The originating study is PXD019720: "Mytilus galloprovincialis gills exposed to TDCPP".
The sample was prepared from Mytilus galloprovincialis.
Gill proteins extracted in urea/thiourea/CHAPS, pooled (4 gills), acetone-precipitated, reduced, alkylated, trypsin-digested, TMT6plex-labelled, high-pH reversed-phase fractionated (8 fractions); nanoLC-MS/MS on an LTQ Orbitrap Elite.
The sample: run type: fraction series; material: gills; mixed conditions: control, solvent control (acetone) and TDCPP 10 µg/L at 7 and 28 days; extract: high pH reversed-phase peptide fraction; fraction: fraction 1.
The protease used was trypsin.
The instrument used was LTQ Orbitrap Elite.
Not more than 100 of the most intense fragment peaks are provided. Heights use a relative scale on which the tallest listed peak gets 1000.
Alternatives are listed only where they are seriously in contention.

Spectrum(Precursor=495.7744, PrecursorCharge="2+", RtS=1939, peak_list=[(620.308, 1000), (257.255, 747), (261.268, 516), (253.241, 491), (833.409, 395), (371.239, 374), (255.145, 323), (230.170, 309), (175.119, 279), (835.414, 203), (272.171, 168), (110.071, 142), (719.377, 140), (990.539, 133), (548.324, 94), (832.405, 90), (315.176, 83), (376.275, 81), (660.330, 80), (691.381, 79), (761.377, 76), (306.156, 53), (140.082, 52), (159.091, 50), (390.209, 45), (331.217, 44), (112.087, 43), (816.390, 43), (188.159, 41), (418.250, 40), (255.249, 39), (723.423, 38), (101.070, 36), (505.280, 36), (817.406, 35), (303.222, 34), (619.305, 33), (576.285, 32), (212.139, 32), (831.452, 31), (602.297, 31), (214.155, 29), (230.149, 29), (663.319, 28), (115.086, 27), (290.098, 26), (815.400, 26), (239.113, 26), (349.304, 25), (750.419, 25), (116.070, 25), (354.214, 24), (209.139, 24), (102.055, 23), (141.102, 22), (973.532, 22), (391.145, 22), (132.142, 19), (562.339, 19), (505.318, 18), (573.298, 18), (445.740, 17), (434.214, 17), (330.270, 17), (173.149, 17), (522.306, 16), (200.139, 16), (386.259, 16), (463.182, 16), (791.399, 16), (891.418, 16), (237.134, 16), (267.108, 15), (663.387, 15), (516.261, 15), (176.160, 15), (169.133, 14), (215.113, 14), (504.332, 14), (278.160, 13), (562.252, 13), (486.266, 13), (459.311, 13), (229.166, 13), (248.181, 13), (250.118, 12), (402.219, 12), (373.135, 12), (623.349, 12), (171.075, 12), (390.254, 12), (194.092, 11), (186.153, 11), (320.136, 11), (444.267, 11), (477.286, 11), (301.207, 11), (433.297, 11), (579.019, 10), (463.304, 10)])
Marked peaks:
y1 175.12
y2 272.17
y3 371.24
y4 486.27
y5 573.30
y6 660.33
b1 331.22
b2 418.25
b3 505.28
b4 620.31
b5 719.38
y2-NH3 255.15
y3-NH3 354.21
b4-H2O 602.30
a1 303.22
a2 390.25
a3 477.29
a5 691.38
precursor 990.54
int SSD 290.10
imm(R-NH3) 112.09
tag ion 230.17
Proposed sequence: (+229.16)-TSSDVPR, high, 99%
Elemental formula: C38[13C]4H72N11[15N]O15 | Bonds covered: 6 of 6 | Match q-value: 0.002 | Observed mass: 989.534 Da | Termini: one end was not made by the enzyme